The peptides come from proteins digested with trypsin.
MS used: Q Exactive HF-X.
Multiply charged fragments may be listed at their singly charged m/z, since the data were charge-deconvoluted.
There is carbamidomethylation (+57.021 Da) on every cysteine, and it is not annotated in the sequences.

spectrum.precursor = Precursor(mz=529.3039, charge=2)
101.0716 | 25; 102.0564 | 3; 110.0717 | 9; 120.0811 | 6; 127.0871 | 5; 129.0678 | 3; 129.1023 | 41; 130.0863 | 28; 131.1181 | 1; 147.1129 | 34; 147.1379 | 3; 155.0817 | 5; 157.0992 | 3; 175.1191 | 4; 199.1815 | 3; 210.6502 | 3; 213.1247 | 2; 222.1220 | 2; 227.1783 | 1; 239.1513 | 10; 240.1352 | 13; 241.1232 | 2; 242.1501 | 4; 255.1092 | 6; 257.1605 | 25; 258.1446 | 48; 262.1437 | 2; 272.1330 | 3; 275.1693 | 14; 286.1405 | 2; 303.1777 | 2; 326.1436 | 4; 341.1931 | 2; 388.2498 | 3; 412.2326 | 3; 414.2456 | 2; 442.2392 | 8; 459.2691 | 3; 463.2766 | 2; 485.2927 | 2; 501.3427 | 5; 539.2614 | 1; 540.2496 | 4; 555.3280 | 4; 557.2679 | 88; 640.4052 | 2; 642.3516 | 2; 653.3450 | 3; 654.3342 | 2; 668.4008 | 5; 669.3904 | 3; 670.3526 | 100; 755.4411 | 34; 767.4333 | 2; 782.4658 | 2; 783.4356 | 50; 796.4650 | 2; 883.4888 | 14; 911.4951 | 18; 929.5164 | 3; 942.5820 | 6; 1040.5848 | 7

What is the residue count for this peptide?
Peptide length = 9 residues.

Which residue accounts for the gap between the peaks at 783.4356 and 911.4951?
The difference is 128.0595, which corresponds to glutamine (Q), residue mass 128.0586.

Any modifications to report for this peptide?
Modifications to report: none.

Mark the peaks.
147.11 y1 +K; 275.17 y2 +Q; 501.34 y4 +IL; 341.19 b3 +RSP; 557.27 b5 +DT; 670.35 b6 +I; 783.44 b7 +L; 911.50 b8 +Q; 129.10 y1-H2O; 130.09 y1-NH3; 257.16 y2-H2O; 258.14 y2-NH3; 883.49 y8-H2O; 539.26 b5-H2O; 755.44 a7; 242.15 LQ internal; 101.07 Q immonium

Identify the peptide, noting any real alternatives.
RSPDTILQK
Probability: 0.90
Next best: RSPTDILQK [0.10]
The peaks leave doubt about the order of one residue pair.